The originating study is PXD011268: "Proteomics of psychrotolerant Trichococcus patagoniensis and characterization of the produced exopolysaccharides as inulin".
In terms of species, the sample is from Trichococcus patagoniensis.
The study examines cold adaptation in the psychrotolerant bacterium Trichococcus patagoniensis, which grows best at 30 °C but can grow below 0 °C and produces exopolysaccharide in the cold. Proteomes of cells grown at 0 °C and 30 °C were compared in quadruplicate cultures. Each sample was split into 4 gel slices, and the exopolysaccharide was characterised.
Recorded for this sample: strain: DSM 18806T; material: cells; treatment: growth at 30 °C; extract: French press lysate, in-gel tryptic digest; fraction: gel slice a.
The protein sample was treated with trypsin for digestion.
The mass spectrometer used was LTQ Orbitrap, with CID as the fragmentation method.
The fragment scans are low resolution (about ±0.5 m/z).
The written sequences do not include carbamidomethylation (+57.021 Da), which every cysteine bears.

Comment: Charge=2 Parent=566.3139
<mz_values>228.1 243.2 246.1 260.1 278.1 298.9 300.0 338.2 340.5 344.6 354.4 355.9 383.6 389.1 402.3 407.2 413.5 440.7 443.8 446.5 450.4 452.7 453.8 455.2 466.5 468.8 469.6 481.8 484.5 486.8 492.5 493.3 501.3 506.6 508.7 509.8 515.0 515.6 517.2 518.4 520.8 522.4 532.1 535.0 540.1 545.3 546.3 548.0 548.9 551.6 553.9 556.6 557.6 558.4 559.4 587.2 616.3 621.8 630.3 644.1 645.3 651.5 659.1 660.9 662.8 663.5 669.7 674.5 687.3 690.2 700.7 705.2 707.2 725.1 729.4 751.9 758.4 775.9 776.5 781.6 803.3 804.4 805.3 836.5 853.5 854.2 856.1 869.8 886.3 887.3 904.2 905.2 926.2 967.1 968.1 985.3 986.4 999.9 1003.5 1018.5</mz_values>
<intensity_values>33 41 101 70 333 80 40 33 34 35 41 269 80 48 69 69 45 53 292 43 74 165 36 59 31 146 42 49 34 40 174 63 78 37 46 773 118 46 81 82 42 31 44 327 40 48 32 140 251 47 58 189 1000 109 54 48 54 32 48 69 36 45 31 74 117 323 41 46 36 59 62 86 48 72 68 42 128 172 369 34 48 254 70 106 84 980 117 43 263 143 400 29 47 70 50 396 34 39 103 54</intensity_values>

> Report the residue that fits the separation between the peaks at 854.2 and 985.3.
The residue mass of methionine (M) is 131.0, which matches the gap of 131.1.

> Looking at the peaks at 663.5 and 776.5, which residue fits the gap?
The interval measures 113.0 and matches leucine or isoleucine (L/I), residue mass 113.1.

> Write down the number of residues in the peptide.
Residue count: 9.

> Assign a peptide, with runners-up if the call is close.
INQLKQEMK (confidence 0.99)

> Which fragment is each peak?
[(278.1, "y2"), (355.9, "b3"), (452.7, "y7²⁺"), (509.8, "y8²⁺"), (535.0, "y4"), (663.5, "y5"), (707.2, "b6-H2O"), (776.5, "y6"), (854.2, "b7"), (886.3, "y7-H2O"), (887.3, "y7-H2O iso1"), (904.2, "y7"), (905.2, "y7 iso1"), (985.3, "b8"), (986.4, "b8 iso1")]